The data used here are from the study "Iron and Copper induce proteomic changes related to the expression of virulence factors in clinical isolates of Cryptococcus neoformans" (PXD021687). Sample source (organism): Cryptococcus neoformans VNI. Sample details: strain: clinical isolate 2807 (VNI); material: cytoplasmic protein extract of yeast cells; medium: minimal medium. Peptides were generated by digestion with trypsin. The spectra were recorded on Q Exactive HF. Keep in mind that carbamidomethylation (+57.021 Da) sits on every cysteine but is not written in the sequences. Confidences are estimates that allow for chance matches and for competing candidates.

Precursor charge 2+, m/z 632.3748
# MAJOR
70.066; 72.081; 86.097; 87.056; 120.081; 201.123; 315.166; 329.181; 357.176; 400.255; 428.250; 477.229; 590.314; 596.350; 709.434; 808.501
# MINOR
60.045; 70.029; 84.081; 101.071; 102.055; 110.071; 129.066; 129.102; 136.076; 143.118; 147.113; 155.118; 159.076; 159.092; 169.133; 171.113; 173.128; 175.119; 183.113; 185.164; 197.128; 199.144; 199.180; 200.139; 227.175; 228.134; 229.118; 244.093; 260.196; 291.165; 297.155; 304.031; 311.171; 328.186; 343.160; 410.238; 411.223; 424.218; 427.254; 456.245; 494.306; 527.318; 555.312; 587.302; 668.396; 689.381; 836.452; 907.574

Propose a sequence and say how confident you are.
GADIVVIPAGVPR [near certain]

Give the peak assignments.
imm. P (70.066) | imm. V (72.081) | imm. L/I (86.097) | a2 (101.071) | b2 (129.066) | y1 (175.119) | internal-AGV (228.134) | b3 (244.093) | internal-DIV (328.186) | a4 (329.181) | b4 (357.176) | internal-DIVV (427.254) | b5 (456.245) | a6 (527.318) | b6 (555.312) | y6 (596.350) | b7 (668.396) | y7 (709.434) | y8 (808.501) | y9 (907.574)
Apparently also in the isolation window: LSNIFVIGEGSK/2 at m/z 632.35, with y1 (147.113) | b2 (201.123) | y3 (291.165) | b3 (315.166) | b4 (428.250) | y5 (477.229) | y6 (590.314) | y7 (689.381) | y8 (836.452)